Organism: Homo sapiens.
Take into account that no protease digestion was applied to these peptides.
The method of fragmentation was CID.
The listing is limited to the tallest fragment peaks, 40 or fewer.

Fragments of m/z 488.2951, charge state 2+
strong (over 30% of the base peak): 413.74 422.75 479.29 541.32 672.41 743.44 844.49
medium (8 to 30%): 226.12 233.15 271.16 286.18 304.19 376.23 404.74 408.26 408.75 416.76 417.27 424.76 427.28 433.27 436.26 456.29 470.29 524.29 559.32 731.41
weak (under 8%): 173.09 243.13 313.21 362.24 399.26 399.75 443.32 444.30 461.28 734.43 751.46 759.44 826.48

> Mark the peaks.
479.29: p-H2O^2; 672.41: b6; 422.75: b8^2; 743.44: b7; 413.74: b8-H2O^2; 844.49: b8; 559.32: b5; 233.15: y2; 286.18: y3-H2O; 304.19: y3; 417.27: y4; 399.26: y4-H2O; 826.48: b8-H2O; 173.09: internal-AT

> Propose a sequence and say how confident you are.
1. TRTSIIATI: 99%

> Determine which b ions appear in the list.
b5, b6, b7 and b8.

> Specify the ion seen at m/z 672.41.
The peak at m/z 672.41 is the ion b6, which here means the first 6 residues (TRTSII), charge 1+.